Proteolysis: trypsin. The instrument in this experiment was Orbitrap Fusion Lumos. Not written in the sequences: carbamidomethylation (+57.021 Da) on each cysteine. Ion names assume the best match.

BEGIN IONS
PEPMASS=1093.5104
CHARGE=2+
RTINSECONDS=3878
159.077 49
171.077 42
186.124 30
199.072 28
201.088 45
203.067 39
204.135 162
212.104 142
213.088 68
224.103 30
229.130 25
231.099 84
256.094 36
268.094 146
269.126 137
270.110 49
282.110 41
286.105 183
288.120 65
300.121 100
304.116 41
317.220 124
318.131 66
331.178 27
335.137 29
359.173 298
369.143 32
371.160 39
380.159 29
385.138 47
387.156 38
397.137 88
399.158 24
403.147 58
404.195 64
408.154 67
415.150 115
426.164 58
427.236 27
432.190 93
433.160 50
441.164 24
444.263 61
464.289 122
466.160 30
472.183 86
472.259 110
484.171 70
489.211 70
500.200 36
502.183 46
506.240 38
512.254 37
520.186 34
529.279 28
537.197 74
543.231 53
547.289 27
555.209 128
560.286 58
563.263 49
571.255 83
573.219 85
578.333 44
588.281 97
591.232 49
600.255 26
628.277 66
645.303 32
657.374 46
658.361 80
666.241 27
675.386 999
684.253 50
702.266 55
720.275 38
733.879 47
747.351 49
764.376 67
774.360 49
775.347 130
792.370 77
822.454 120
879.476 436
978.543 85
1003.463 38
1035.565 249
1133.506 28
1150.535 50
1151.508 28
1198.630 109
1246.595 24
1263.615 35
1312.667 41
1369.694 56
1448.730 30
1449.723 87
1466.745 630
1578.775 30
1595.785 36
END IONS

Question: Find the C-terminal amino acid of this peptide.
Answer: Lysine, written K.

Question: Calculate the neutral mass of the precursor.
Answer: Using (m/z − 1.00728) × 2, the mass is 2185.006 Da.

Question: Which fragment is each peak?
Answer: 159.077 [internal-SA], 186.124 [y2-H2O], 201.088 [internal-AE], 203.067 [b2], 204.135 [y2], 212.104 [internal-PN], 213.088 [internal-TE-H2O], 231.099 [internal-TE], 269.126 [internal-PGN], 270.110 [internal-ESA-H2O], 286.105 [b3-H2O], 288.120 [internal-ESA], 300.121 [internal-STE-H2O], 304.116 [b3], 317.220 [y3], 318.131 [internal-STE], 335.137 [internal-GNY], 359.173 [internal-FPN], 415.150 [b4-H2O], 432.190 [internal-PGNY], 433.160 [b4], 464.289 [y4], 472.259 [internal-PNFL], 489.211 [internal-PGNYG], 502.183 [b5-H2O], 506.240 [internal-FPNF], 520.186 [b5], 529.279 [internal-PNFLG], 573.219 [b6-H2O], 578.333 [y5], 588.281 [internal-PGNYGV], 591.232 [b6], 658.361 [y6-NH3], 675.386 [y6], 702.266 [b7-H2O], 720.275 [b7], 733.879 [y14++], 822.454 [y7], 879.476 [y8], 978.543 [y9], 1035.565 [y10], 1198.630 [y11], 1312.667 [y12], 1369.694 [y13], 1449.723 [y14-NH3], 1466.745 [y14], 1578.775 [y15-NH3], 1595.785 [y15]

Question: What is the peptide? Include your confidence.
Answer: DSTESAEPGNYGVGFPNFLGK - high, 99%

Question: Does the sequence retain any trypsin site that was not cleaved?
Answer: It has none.

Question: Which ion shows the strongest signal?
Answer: The signal at m/z 675.386 corresponds to y6, namely the last 6 residues (PNFLGK), charge 1+.

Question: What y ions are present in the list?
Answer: y2, y3, y4, y5, y6, y7, y8, y9, y10, y11, y12, y13, y14 and y15.